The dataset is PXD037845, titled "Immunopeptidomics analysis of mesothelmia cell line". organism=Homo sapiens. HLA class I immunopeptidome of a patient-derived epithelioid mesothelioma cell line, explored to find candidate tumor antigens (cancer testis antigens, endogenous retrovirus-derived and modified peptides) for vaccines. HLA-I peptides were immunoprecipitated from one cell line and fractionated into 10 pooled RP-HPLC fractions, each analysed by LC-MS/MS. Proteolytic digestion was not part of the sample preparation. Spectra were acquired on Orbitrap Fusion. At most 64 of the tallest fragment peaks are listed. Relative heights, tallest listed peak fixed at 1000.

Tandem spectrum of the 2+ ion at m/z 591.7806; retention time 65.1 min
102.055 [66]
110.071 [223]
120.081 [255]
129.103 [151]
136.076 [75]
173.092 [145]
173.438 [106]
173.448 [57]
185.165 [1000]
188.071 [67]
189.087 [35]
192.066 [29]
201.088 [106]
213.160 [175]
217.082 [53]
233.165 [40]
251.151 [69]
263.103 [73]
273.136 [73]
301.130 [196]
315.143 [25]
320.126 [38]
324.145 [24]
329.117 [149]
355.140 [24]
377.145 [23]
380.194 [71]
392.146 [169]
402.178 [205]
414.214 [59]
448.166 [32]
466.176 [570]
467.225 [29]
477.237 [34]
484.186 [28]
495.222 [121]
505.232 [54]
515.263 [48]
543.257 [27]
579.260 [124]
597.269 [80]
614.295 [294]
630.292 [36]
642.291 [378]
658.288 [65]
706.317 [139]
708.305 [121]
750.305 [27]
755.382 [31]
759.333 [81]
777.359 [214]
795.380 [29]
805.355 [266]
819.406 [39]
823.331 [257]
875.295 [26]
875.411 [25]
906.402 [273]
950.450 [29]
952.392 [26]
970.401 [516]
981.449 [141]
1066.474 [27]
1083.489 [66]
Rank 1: VIFDEIHYM[+15.9949], probability 0.99
Modified residues: oxidation on M9; Elemental formula: C55H79N11O16S; Calculated mass: 1181.5427 Da; Explained intensity: 64%; Cleavages seen: 7 of 8; Source protein: Exosome RNA helicase MTR4 (MTREX, P42285); Position in protein: 249-257; Species: Homo sapiens; Measured neutral mass: 1181.547 Da; Order not shown by the fragments: Y8-M9
Annotation: immonium E 102.06; immonium H 110.07; immonium F 120.08; immonium Y 136.08; a2 185.17; b2 213.16; internal-IH 251.15; internal-FD 263.10; internal-HY-CO 273.14; internal-HY 301.13; y2 329.12; internal-EIH 380.19; internal-FDE 392.15; y3-CH4SO 402.18; internal-IHY 414.21; y3-H2O 448.17; y3 466.18; internal-DEIH 495.22; internal-IFDE 505.23; y4-CH4SO 515.26; internal-EIHY 543.26; y4 579.26; y5 708.31; y6-CH4SO 759.33; y6 823.33; y7-CH4SO 906.40; y7-H2O 952.39; y7 970.40; y8 1083.49